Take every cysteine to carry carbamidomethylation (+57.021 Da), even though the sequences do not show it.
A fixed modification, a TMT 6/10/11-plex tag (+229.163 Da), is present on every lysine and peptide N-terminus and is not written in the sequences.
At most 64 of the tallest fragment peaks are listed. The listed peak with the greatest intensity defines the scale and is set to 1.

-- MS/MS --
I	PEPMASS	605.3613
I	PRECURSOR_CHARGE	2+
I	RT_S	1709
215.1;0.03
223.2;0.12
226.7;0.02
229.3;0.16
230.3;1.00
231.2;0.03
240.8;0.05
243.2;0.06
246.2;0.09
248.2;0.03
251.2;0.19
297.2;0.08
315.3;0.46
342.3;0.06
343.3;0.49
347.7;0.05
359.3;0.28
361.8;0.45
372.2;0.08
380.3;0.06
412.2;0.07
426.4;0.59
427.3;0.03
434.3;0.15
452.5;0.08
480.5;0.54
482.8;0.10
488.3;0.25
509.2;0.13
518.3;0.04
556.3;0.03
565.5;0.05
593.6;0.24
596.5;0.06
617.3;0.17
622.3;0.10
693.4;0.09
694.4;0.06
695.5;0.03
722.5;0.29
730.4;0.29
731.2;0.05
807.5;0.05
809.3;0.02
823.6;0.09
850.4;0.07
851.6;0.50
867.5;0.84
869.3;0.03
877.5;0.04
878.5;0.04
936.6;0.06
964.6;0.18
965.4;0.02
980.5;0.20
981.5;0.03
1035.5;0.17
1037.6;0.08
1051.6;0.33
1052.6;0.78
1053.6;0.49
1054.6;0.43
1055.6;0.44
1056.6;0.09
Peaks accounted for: 867.5 is y7, 426.4 is b5++, 480.5 is b2, 851.6 is b5, 343.3 is b1, 315.3 is a1, 361.8 is b4++, 722.5 is b4, 730.4 is y6, 359.3 is y3, 488.3 is y4, 593.6 is b3, 964.6 is b6, 1035.5 is b7, 617.3 is y5, 434.3 is y7++, 482.8 is b6++, 246.2 is y2, 823.6 is a5, 452.5 is a2, 850.4 is y7-NH3, 342.3 is y3-NH3, 596.5 is p-H2O++, 936.6 is a6, 565.5 is a3
Call: IHLEELAR, probability 0.99
Elemental formula: C51[13C]4H93N14[15N]O15; Mass error: +0.0 ppm; Share of listed intensity explained: 54%; Cleavages seen: 7 of 7; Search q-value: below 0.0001; Measured neutral mass: 1208.708 Da

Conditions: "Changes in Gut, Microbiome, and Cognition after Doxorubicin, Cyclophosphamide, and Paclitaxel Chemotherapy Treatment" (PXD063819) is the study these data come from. Biological source: Mus musculus. Enzyme: trypsin. Acquisition was done on Orbitrap Eclipse. Fragment masses are of low resolution, good to about 0.5 m/z.